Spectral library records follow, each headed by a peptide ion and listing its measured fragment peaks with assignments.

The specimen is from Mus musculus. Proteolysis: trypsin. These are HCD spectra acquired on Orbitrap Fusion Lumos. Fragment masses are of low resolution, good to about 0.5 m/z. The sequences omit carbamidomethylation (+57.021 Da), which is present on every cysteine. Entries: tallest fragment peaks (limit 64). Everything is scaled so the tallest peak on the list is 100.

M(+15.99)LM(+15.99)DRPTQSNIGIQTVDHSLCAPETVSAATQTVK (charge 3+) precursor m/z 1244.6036
110.11 [7.1] (immonium H)
129.09 [4.2] (y1-H2O)
147.12 [9.8] (y1)
212.15 [5.1]
230.12 [6.8]
246.15 [7.1] (y2)
310.19 [5.5]
313.15 [7.1]
328.05 [4.5]
331.24 [3.6]
347.22 [13.6] (y3)
459.08 [4.1]
475.21 [7.1] (y4)
569.19 [4.7]
576.34 [16.7] (y5)
577.32 [5.7] (y5 isotope)
603.82 [4.9] (b10++)
615.28 [5.2]
629.37 [3.8] (y6-H2O)
647.32 [8.3] (y6)
648.37 [5.4]
657.17 [5.9]
660.04 [4.3]
660.95 [5.4]
681.22 [4.1]
688.89 [5.0] (b12++)
689.61 [5.5]
718.37 [7.7] (y7)
805.32 [18.4] (y8)
806.37 [10.9] (y8 isotope)
851.94 [4.4]
877.50 [4.1] (b7)
892.23 [4.0]
900.69 [18.3] (y17++)
901.52 [14.3]
904.41 [5.6] (y9)
958.66 [7.2]
970.65 [4.2]
1005.56 [5.0]
1184.71 [4.7]
1197.12 [4.2]
1202.78 [30.0]
1209.01 [4.3]
1215.25 [5.7]
1216.36 [7.0]
1217.92 [19.4]
1218.85 [13.0]
1219.83 [10.3]
1224.03 [100.0]
1224.75 [31.7]
1231.58 [9.0] (y12)
1232.74 [8.7] (y12 isotope)
1233.63 [7.8]
1237.80 [4.7]
1239.28 [21.3]
1240.19 [9.4]
1246.99 [5.7]
1251.35 [12.0] (b22++)
1252.23 [15.5]
1253.10 [4.3]
1364.83 [5.0]
1464.84 [4.1]
1579.92 [6.4]
1663.87 [4.9]
Probability: 0.99